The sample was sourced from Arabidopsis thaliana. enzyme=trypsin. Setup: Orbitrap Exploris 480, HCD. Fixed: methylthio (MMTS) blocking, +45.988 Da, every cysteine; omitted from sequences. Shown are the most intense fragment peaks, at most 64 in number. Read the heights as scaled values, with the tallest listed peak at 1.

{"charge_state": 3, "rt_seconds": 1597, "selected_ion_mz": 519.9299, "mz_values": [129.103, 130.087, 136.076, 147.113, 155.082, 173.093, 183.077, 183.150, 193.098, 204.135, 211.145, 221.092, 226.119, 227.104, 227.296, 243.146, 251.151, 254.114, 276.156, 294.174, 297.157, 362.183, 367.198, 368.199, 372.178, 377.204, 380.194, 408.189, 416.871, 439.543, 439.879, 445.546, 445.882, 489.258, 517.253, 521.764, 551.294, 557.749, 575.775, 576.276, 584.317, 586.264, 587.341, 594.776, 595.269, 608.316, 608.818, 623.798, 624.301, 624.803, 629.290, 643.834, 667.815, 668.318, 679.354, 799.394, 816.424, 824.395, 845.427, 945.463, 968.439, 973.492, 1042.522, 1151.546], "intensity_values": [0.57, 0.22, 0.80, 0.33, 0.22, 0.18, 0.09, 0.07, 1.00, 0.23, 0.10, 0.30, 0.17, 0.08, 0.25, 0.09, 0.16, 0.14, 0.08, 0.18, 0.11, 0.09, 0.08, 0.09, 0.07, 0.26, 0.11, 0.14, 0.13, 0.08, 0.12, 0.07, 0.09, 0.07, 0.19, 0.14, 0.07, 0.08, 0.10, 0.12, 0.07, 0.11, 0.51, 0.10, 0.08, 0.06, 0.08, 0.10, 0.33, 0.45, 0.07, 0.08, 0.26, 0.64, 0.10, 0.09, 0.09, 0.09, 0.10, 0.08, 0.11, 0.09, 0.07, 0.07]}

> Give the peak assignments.
147.11 y1 +K; 276.16 y2 +E; 377.20 y3 +T; 587.34 y5 +PI; 294.17 y5++; 845.43 y7 +EE; 973.49 y8 +Q; 551.29 y9++ +K; 608.32 y10++ +N; 643.83 y11++ +A; 679.35 y12++ +A; 129.10 y1-H2O; 130.09 y1-NH3; 183.08 b2-H2O; 254.11 b3-H2O; 824.40 b8-H2O; 173.09 a2; 608.82 y10++ isotope

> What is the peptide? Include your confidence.
EAAANKQEEPITEK (0.99)

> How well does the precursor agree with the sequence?
Computed m/z 519.9300, giving -0.2 ppm error.

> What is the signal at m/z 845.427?
Peak m/z 845.427 -> y7: the last 7 residues (EEPITEK), charge 1+.

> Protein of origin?
Neurofilament protein-like protein (At3g05900, F4J9K9), residues 586 to 599; it is shared, with other genes numbering 2.